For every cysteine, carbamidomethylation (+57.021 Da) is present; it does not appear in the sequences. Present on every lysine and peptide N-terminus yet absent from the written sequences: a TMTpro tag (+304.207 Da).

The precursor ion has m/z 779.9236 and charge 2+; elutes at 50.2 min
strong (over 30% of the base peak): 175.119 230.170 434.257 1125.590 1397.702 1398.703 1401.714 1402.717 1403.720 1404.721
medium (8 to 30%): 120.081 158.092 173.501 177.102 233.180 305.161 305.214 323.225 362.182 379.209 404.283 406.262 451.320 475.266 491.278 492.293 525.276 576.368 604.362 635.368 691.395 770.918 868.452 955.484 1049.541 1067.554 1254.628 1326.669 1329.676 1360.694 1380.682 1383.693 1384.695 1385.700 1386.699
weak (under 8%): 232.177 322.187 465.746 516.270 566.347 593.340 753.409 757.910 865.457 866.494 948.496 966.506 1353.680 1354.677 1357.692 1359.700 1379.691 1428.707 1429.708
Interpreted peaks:
  175.119 y_1
  322.187 y_2
  379.209 y_3
  492.293 y_4
  593.340 y_5
  868.452 y_8
  955.484 y_9
  1125.590 y_11
  434.257 b_1
  491.278 b_2
  604.362 b_3
  691.395 b_4
  865.457 b_6
  966.506 b_7
  1067.554 b_8
  158.092 y_1-NH3
  305.161 y_2-NH3
  362.182 y_3-NH3
  475.266 y_4-NH3
  948.496 b_7-H2O
  1049.541 b_8-H2O
  406.262 a_1
  576.368 a_3
  770.918 precursor-H2O++
  120.081 immonium F
  305.214 cleaved tag
Proposed sequence: EGISSSTTLGFR
Assignment confidence: near certain
Formula: C61[13C]7H112N16[15N]2O23
Precursor error: +0.2 ppm
Explained intensity: 36%
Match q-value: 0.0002
Protein match: Inositol-trisphosphate 3-kinase A (Itpka, P17105)
Location: 318-329
Protein's organism: Rattus norvegicus
Neutral mass: 1557.833 Da
Order not shown by the fragments: none

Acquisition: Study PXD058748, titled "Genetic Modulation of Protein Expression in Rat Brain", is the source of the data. Origin (species): Rattus norvegicus. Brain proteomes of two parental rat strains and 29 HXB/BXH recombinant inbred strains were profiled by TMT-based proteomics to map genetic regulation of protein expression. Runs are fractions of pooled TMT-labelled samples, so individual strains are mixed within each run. Sample details: material: whole brain. The digestion used trypsin. Tandem mass spectra were obtained on Orbitrap Fusion by means of HCD fragmentation.